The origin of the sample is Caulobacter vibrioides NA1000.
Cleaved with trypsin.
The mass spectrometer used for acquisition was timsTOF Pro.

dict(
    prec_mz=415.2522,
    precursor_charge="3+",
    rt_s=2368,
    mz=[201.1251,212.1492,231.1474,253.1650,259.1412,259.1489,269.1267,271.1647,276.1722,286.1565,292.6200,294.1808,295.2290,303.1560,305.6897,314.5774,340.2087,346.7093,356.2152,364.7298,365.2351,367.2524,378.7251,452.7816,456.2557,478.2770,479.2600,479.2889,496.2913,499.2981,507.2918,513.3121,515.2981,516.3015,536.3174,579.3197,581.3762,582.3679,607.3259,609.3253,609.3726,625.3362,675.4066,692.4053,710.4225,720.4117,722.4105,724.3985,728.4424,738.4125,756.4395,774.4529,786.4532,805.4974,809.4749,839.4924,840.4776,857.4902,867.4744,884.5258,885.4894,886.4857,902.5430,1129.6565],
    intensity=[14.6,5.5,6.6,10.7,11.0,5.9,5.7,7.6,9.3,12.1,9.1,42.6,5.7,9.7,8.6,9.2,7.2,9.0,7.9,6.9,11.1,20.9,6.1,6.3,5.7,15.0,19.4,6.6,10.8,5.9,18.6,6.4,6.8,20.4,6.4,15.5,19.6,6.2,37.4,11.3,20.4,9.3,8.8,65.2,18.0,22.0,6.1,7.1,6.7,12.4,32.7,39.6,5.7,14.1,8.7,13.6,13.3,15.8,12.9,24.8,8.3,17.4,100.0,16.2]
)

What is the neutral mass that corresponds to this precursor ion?
1242.735 Da, obtained as 3 × (m/z − 1.00728).

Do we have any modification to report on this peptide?
None.

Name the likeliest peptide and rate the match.
1) LVEPLRELFK [0.99]

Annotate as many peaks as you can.
276.1722 [y2-H2O] | 294.1808 [y2] | 346.7093 [y5 2+] | 496.2913 [int EPLR] | 507.2918 [y8-H2O 2+] | 516.3015 [y8 2+] | 536.3174 [y4] | 609.3726 [int PLREL] | 692.4053 [y5] | 756.4395 [int PLRELF] | 805.4974 [y6] | 884.5258 [y7-H2O] | 902.5430 [y7]

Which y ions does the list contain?
y2, y4, y5, y6, y7 and y8.